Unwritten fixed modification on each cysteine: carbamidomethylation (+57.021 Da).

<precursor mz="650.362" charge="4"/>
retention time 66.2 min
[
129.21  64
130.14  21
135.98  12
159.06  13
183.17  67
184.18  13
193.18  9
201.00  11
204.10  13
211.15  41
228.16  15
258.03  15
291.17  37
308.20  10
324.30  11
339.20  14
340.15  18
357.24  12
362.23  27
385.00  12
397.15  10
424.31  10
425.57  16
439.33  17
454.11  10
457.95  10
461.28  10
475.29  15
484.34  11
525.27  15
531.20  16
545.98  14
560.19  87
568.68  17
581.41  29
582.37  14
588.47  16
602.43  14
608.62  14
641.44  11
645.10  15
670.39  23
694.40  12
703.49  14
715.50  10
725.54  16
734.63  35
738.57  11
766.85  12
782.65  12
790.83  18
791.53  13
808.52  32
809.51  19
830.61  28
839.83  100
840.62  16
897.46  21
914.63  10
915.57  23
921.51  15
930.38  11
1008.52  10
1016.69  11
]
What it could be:
#1 VKPIIGAELPIENAQQGHDLLASGK (firm)
Explained intensity: 47%
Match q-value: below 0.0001
From protein: Quinone oxidoreductase (MSMEG_6362, A0R5Y8)
Position in protein: 290-314
Order taken from the database: V1-K2, P3-E8, E12-Q16, G17-H18, G24-K25
Annotation: 129.21 [y1-H2O] | 204.10 [y2] | 211.15 [b2-NH3] | 228.16 [b2] | 291.17 [y3] | 308.20 [b3-NH3] | 362.23 [y4] | 461.28 [b9^2] | 475.29 [y5] | 560.19 [y16^3] | 588.47 [y6] | 703.49 [y7] | 734.63 [y14^2] | 790.83 [y15^2] | 808.52 [b8] | 809.51 [b8 M+1] | 839.83 [y16^2] | 897.46 [y9] | 921.51 [b9] | 1008.52 [y10-NH3]

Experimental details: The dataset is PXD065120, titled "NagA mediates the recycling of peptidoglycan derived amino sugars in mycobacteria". Taxonomy: Mycolicibacterium smegmatis. Sample details: material: whole cells; medium: Middlebrook 7H9; time: mid-exponential phase (OD600 0.8); genotype: nagA deletion mutant. Protease: trypsin. Which instrument? Orbitrap Fusion. Fragment masses are of low resolution, good to about 0.5 m/z.